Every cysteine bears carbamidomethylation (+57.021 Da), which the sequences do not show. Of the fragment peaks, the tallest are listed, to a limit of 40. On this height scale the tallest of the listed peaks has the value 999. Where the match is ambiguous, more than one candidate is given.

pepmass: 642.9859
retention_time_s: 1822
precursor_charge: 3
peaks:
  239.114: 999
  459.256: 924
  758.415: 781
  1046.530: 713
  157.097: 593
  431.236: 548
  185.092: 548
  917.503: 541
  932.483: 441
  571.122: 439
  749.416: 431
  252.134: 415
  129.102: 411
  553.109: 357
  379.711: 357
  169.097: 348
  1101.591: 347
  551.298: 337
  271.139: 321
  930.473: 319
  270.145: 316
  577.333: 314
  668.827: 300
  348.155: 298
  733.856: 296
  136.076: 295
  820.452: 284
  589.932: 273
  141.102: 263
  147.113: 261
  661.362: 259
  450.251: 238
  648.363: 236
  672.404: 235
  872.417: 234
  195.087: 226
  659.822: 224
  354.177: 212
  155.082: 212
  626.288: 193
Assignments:
- y1 +K, 147.113
- y6, 661.362
- y7 +P, 758.415
- y7++, 379.711
- y9 +SS, 932.483
- y15++, 733.856
- b2 +SP, 185.092
- b3 +Y, 348.155
- y1-H2O, 129.102
- a2, 157.097
- imm(Y), 136.076
Assignment: SPYLTASTSSSSPSSSRPK, high, 90%
Formula: C80H131N23O32; Calculated mass: 1925.9330 Da; Intensity explained: 30%; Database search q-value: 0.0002; Protein match: Guanine nucleotide binding protein MIP1 (A0A0F7SMS4)

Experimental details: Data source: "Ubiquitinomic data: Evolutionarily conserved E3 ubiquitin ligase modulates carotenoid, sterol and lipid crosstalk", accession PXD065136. Species: Phaffia rhodozyma. Sample conditions: strain: CBS 6938; genotype: wild type; material: cells; time: 12 h culture; extract: K-ε-GG ubiquitin remnant peptide enrichment. Digestion: trypsin. The instrument was Q Exactive HF-X, and the fragmentation method was HCD.